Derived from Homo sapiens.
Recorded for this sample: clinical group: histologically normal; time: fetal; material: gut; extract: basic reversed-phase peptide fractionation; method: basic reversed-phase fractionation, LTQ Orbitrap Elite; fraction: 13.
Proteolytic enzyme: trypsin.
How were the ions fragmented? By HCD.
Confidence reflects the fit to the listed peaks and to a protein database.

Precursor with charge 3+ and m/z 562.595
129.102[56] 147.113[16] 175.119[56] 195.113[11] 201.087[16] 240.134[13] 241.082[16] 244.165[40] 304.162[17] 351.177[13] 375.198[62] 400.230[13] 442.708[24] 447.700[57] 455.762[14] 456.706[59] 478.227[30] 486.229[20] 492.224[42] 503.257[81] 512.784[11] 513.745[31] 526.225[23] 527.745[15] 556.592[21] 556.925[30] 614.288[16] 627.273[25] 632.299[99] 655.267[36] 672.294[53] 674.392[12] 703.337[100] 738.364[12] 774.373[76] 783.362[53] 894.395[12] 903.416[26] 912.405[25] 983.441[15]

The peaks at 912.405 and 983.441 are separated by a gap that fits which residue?
Between the peaks lies a gap of 71.036, matching alanine (A), for which the residue mass is 71.037.

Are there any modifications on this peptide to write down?
Yes. Modification entry: cyclisation to pyroglutamate on the N-terminus.

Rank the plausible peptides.
[-17.0265]-QEEREKEAAEQAER
Confidence in the match: very strong

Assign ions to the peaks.
175.119 [y1] | 201.087 [internal EA] | 241.082 [b2] | 304.162 [y2] | 375.198 [y3] | 447.700 [b7-18^2] | 456.706 [b7^2] | 486.229 [y4-17] | 492.224 [b8^2] | 503.257 [y4] | 526.225 [b4] | 527.745 [b9^2] | 556.592 [precursor-18^3] | 556.925 [precursor-17^3] | 614.288 [y5-18] | 627.273 [a5] | 632.299 [y5] | 655.267 [b5] | 703.337 [y6] | 774.373 [y7] | 783.362 [b6] | 894.395 [b7-18] | 903.416 [y8] | 912.405 [b7] | 983.441 [b8]

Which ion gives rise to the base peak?
Identity of m/z 703.337: y6 - the last 6 residues (AEQAER), charge 1+.

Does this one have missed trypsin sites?
2 left uncut: after R4 and K6.